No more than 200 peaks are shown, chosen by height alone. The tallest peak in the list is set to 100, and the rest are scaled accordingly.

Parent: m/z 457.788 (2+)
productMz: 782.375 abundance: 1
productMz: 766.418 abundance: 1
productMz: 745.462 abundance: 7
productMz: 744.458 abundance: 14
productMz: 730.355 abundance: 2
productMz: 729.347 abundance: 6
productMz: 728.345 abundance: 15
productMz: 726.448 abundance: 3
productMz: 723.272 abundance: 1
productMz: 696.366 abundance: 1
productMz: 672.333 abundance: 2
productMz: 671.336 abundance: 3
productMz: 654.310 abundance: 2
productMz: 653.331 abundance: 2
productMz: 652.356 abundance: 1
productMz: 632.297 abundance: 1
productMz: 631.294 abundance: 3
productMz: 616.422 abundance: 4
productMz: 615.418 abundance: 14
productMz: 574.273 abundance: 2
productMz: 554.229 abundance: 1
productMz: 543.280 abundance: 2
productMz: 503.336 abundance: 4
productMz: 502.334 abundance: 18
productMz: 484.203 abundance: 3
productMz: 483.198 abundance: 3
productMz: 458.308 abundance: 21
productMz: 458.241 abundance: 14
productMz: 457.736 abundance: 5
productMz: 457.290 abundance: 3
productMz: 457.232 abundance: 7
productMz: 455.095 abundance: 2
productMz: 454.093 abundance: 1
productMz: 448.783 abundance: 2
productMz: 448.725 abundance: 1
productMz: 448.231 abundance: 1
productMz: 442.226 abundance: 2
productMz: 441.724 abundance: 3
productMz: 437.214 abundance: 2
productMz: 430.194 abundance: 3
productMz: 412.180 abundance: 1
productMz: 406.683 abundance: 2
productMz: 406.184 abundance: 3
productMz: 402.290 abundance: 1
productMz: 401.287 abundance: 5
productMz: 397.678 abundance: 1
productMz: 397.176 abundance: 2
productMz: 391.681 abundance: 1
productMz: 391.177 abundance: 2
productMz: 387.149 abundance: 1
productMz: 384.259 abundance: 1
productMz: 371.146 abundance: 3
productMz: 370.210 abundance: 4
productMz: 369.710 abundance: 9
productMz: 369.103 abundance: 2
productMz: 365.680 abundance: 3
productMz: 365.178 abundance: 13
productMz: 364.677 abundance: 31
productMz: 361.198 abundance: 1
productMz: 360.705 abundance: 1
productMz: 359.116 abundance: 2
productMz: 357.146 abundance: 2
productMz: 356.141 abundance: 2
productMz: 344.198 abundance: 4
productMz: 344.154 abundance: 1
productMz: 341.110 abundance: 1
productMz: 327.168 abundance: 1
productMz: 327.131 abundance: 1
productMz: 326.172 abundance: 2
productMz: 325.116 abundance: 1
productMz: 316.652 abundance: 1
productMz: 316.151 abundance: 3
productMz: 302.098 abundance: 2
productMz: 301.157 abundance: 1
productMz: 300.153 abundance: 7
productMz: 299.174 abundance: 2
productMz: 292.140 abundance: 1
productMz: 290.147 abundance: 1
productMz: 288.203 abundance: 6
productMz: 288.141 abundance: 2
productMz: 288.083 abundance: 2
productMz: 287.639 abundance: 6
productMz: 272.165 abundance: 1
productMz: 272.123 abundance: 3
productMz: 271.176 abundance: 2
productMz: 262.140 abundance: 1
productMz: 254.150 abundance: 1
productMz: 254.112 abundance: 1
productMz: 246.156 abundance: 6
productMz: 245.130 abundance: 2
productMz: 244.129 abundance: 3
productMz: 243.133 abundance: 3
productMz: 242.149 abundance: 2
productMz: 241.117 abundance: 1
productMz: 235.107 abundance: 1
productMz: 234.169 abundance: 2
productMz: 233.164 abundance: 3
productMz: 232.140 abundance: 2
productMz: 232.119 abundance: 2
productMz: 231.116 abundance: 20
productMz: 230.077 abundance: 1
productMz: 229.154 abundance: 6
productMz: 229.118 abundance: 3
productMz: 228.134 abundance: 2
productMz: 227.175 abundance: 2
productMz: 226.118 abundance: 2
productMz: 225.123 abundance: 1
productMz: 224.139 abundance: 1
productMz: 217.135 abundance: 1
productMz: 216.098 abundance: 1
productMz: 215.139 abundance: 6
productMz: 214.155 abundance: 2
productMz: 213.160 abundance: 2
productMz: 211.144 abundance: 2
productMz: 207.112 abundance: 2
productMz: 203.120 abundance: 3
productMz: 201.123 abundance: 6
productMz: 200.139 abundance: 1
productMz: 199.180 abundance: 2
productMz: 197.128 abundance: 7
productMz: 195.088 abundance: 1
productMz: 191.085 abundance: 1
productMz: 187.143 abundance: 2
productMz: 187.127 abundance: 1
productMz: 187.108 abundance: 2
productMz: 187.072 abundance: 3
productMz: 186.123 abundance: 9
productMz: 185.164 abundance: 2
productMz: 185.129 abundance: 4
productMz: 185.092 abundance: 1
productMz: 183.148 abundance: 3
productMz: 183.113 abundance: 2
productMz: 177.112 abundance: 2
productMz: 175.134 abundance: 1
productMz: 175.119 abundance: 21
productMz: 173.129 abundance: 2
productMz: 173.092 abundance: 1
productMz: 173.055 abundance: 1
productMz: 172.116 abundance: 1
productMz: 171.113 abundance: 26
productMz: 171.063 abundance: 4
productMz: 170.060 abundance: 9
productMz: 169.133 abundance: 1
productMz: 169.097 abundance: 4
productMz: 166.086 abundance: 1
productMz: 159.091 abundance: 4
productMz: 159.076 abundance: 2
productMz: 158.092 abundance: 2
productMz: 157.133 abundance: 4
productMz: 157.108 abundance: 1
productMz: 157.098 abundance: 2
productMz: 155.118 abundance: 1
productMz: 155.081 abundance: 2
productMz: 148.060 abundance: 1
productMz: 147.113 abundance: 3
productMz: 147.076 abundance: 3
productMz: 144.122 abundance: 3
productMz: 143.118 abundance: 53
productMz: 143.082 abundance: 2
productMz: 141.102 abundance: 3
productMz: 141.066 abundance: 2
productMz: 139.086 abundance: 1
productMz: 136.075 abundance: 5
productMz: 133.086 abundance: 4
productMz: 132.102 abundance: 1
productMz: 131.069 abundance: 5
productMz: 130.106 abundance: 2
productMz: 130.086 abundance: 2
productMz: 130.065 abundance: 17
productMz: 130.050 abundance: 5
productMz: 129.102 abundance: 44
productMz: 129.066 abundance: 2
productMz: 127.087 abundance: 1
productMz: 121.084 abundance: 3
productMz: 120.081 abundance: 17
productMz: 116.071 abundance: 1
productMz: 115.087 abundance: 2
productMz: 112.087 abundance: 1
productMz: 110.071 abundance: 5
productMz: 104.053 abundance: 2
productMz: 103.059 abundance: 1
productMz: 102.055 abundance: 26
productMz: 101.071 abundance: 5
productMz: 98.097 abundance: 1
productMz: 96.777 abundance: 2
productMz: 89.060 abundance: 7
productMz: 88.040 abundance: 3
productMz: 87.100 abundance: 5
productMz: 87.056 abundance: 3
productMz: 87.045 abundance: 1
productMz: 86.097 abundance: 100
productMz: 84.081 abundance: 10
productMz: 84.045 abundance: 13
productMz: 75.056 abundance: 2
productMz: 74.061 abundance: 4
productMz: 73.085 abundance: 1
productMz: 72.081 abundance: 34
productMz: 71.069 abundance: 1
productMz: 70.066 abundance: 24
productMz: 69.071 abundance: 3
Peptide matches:
1. GLEITLIR	99%
Formula: C41H75N11O12
Bond coverage: 6 of 7
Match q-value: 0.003
Cleavage: one end was not made by the enzyme
Order taken from the database: G1-L2
Assignments:
- 74.06: Imm-T
- 84.05: Imm-E-H2O
- 86.10: Imm-L/I
- 87.10: Imm-L/I iso1
- 102.06: Imm-E
- 103.06: Imm-E iso1
- 112.09: Imm-R-NH3
- 143.12: a_2
- 144.12: a_2 iso1
- 157.11: y_1-H2O
- 158.09: y_1-NH3
- 171.11: b_2
- 172.12: b_2 iso1
- 175.12: y_1
- 271.18: y_2-NH3
- 288.20: y_2
- 300.15: b_3
- 301.16: b_3 iso1
- 384.26: y_3-NH3
- 401.29: y_3
- 402.29: y_3 iso1
- 448.78: p-H2O++
- 502.33: y_4
- 503.34: y_4 iso1
- 615.42: y_5
- 616.42: y_5 iso1
- 726.45: y_6-H2O
- 744.46: y_6
- 745.46: y_6 iso1

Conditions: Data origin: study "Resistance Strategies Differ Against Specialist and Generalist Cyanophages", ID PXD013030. Sample conditions: organism: Synechococcus; treatment: cyanophage infection. The peptides result from digestion with trypsin. Instrument = Q Exactive; fragmentation = HCD.